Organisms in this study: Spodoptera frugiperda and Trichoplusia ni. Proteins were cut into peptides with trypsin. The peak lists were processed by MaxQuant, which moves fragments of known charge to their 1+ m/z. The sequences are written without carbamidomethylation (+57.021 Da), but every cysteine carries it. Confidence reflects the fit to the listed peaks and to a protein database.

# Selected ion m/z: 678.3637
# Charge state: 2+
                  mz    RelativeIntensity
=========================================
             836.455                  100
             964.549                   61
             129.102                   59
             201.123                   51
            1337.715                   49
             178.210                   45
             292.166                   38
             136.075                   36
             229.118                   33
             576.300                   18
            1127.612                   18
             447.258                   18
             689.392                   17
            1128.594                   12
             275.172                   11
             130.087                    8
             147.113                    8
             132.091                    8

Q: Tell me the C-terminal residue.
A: Residue: lysine (K).

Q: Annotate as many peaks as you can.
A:
- 147.113: y1 +K
- 275.172: y3 +GA
- 447.258: y5 +TA
- 576.300: y6 +E
- 689.392: y7 +L
- 836.455: y8 +F
- 964.549: y9 +K
- 1127.612: y10 +Y
- 229.118: b2 +EV
- 129.102: y1-H2O
- 130.087: y1-NH3
- 201.123: a2
- 292.166: int YK
- 136.075: immonium Y

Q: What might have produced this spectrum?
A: EVYKFLETAGAK (confidence 0.99)

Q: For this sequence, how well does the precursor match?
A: Computed m/z 678.3639, giving -0.3 ppm error.